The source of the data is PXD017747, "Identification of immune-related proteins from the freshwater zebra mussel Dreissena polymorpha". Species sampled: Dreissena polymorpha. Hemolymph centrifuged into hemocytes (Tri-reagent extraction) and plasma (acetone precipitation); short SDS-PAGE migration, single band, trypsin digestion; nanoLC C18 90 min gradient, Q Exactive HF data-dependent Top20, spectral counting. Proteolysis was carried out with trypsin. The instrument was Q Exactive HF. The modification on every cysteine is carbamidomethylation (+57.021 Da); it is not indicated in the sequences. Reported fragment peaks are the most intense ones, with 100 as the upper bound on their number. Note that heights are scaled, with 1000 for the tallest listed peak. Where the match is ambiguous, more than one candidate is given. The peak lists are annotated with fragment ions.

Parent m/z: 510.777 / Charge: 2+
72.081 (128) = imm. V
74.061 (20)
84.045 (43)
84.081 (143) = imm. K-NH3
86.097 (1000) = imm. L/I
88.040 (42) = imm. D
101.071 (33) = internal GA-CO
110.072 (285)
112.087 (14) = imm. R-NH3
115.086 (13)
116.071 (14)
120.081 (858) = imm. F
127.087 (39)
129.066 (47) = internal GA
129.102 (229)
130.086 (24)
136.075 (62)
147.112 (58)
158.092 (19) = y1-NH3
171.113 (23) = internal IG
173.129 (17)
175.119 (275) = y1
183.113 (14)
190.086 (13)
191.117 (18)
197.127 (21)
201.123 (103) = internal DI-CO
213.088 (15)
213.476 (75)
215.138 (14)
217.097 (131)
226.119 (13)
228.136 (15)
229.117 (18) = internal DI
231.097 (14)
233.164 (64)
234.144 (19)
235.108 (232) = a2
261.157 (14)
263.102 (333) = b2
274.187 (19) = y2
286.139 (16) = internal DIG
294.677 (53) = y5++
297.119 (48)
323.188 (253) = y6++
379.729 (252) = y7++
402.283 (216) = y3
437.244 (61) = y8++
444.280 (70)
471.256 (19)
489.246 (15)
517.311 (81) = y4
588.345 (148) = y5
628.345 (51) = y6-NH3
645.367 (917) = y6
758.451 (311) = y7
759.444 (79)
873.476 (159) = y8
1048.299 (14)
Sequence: FDIGADKVR
P(correct): 0.99
Mods: none; Calculated mass: 1019.5400 Da; Backbone bonds with an ion: 8 of 8; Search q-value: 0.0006; Species: Dreissena polymorpha